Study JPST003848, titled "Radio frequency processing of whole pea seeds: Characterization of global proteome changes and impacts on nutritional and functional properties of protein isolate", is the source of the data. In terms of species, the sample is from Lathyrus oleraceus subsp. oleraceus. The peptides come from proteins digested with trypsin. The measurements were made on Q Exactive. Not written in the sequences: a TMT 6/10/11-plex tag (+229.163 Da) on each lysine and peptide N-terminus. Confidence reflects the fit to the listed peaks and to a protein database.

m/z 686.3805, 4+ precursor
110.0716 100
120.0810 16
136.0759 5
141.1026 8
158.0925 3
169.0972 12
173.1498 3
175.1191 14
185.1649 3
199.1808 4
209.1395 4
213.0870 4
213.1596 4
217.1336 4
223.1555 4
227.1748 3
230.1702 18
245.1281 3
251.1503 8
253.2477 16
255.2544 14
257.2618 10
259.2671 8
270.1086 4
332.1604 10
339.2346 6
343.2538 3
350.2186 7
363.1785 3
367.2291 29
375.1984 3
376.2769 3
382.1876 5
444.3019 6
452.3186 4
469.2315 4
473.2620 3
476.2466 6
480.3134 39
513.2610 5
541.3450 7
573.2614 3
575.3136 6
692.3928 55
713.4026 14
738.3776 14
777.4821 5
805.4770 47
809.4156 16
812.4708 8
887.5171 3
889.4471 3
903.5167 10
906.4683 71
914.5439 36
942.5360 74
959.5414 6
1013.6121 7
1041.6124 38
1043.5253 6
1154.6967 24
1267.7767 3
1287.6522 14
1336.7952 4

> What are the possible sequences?
1) HIPDLHVLISTPFHPAYVTAER 99%

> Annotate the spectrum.
H immonium: 110.07
F immonium: 120.08
Y immonium: 136.08
int. PA-CO: 141.10
y1-NH3+: 158.09
int. PA: 169.10
y1+: 175.12
int. VL-CO: 185.16
int. LI-CO: 199.18
int. PD: 213.09
int. VL: 213.16
int. PF-CO: 217.13
int. LH-CO: 223.16
int. LI: 227.17
whole tag: 230.17
int. PF: 245.13
int. LH: 251.15
int. PAY: 332.16
a1+: 339.23
int. LHV: 350.22
b1+: 367.23
y3+: 375.20
int. PFH: 382.19
a2+: 452.32
y4+: 476.25
b2+: 480.31
y9-H2O++: 513.26
y5+: 575.31
b4+: 692.39
y6+: 738.38
a5+: 777.48
b5+: 805.48
y7+: 809.42
y8-NH3+: 889.45
y8+: 906.47
a6+: 914.54
b6+: 942.54
a7+: 1013.61
b7+: 1041.61
y9+: 1043.53
b8+: 1154.70
b9+: 1267.78
y11+: 1287.65
b10-H2O+: 1336.80

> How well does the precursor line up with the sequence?
The error is +2.7 ppm, given a calculated m/z of 686.3787.

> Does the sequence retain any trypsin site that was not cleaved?
Zero missed sites.

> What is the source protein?
Formate dehydrogenase, mitochondrial (KIW84_011478, A0A9D5BF11, Pisum sativum), residues 84 to 105.

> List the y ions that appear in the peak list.
y1, y3, y4, y5, y6, y7, y8, y9 and y11.